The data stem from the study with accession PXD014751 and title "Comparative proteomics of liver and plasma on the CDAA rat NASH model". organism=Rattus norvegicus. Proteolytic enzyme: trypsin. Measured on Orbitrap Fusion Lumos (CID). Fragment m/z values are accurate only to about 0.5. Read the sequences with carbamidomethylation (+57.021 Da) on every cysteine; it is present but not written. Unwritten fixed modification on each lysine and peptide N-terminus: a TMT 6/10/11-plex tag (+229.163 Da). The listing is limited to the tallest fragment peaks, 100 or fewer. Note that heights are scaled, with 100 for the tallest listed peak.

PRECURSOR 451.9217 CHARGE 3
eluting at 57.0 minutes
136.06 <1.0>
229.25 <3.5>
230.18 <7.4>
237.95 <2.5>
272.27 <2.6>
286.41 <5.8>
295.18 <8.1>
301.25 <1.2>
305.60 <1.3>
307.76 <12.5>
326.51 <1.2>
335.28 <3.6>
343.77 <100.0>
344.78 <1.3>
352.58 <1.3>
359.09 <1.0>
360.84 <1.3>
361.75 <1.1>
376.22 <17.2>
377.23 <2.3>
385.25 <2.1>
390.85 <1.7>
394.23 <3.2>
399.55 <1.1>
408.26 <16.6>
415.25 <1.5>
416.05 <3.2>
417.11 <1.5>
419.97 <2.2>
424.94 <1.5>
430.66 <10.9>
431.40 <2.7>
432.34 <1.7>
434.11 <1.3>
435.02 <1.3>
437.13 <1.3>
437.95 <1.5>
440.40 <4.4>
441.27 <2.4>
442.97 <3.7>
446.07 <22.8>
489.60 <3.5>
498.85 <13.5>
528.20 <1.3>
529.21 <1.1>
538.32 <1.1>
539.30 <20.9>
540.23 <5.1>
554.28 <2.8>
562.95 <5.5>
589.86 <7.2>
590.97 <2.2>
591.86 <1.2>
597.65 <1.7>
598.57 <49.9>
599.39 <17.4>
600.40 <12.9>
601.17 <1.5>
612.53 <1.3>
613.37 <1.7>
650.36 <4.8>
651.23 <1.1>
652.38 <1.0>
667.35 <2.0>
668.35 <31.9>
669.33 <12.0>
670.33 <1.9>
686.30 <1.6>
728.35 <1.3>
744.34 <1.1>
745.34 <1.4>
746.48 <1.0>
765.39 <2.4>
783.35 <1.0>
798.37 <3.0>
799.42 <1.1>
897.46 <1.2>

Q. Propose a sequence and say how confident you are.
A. ARNDEYK
Confidence: 0.99
Alternative assignments: none

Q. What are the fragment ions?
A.
mz,ion
376.22,y(1)
539.30,y(2)
668.35,y(3)
229.25,b(2)^2
343.77,b(4)^2
408.26,b(5)^2
650.36,y(3)-H2O
765.39,y(4)-H2O
554.28,b(3)-NH3
798.37,b(5)-NH3
446.07,precursor-H2O^3
377.23,y(1)+i
540.23,y(2)+i
651.23,y(3)-H2O+i
669.33,y(3)+i
799.42,b(5)-NH3+i

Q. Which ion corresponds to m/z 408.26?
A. m/z 408.26 is labelled b(5)^2, which refers to the first 5 residues (ARNDE), charge 2+.

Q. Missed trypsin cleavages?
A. 1 missed: after R2.

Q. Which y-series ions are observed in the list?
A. y1, y2 and y3.